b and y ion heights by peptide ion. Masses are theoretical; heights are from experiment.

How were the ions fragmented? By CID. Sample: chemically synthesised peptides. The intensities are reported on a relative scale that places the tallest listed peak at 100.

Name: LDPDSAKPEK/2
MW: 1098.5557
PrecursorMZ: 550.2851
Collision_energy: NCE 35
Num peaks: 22
229.118 2 b2
276.155 1 y2
326.171 1 b3
330.190 1 y6²⁺
364.185 1 b7²⁺
373.208 2 y3
387.703 1 y7²⁺
436.230 100 y8²⁺
441.198 1 b4
477.232 1 b9²⁺
493.743 4 y9²⁺
501.303 1 y4
528.230 1 b5
572.340 1 y5
599.267 1 b6
659.372 3 y6
727.362 1 b7
774.399 1 y7
824.415 1 b8
871.452 10 y8
953.457 1 b9
986.479 1 y9

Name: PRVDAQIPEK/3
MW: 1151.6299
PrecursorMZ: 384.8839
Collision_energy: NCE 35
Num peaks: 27
147.113 4 y1
187.108 5 y3²⁺
234.632 10 b4²⁺
243.650 4 y4²⁺
254.161 2 b2
270.150 5 b5²⁺
276.155 1 y2
307.679 2 y5²⁺
334.180 50 b6²⁺
343.198 1 y6²⁺
353.230 1 b3
373.208 100 y3
390.722 1 b7²⁺
439.248 1 b8²⁺
450.245 1 y8²⁺
468.257 7 b4
486.292 27 y4
503.769 2 b9²⁺
528.296 1 y9²⁺
539.294 6 b5
614.351 2 y5
667.352 43 b6
685.388 2 y6
780.436 4 b7
800.415 1 y7
877.489 1 b8
899.483 1 y8

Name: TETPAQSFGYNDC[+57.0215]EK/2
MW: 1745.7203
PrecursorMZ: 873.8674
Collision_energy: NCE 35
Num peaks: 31
276.155 1 y2
332.145 3 b3
429.198 1 b4
436.186 3 y3
443.174 1 y7²⁺
500.235 1 b5
516.708 1 y8²⁺
551.213 3 y4
624.253 2 y10²⁺
628.294 5 b6
659.772 1 y11²⁺
665.256 10 y5
708.298 100 y12²⁺
715.326 4 b7
758.822 72 y13²⁺
823.344 1 y14²⁺
828.319 8 y6
862.394 4 b8
885.341 22 y7
919.416 2 b9
1032.409 12 y8
1082.479 3 b10
1119.441 28 y9
1196.522 3 b11
1247.500 9 y10
1311.549 2 b12
1318.537 2 y11
1415.590 21 y12
1471.579 1 b13
1516.637 3 y13
1600.622 3 b14